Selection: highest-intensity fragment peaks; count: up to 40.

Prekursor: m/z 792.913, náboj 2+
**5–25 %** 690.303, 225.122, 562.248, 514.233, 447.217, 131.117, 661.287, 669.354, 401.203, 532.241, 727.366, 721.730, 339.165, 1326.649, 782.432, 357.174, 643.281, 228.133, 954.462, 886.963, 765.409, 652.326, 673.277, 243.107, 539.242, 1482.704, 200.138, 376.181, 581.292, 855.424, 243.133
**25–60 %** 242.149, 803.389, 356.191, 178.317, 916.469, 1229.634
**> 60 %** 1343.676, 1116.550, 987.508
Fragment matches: 376.181 -> y(3) | 447.217 -> y(4) | 562.248 -> y(5) | 690.303 -> y(6) | 803.389 -> y(7) | 916.469 -> y(8) | 987.508 -> y(9) | 1116.550 -> y(10) | 1229.634 -> y(11) | 1343.676 -> y(12) | 242.149 -> b(2) | 356.191 -> b(3) | 669.354 -> b(6) | 782.432 -> b(7) | 673.277 -> y(6)-NH3 | 1326.649 -> y(12)-NH3 | 727.366 -> y(13)-H2O 2+ | 225.122 -> b(2)-NH3 | 339.165 -> b(3)-NH3 | 581.292 -> b(5)-NH3 | 652.326 -> b(6)-NH3 | 765.409 -> b(7)-NH3 | 200.138 -> internal-NL-CO | 228.133 -> internal-NL | 243.107 -> internal-QN | 243.133 -> internal-LE | 357.174 -> internal-NLE
Possible peptides:
1. IQNLEALLQDANDK, 0.99
Modifications: none; Calculated monoisotopic mass: 1583.8155 Da; Bonds covered: 10 of 13; Residues the ladder does not order: I1-Q2, N12-K14

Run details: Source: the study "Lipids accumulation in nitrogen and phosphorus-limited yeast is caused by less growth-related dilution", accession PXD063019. Organisms in this study: Yarrowia lipolytica and Rhodotorula toruloides. Conditions of this sample: strain: IFO0880; material: cells; method: label-free data-dependent acquisition, Orbitrap Fusion Lumos. enzyme=trypsin. Fragmentation | HCD.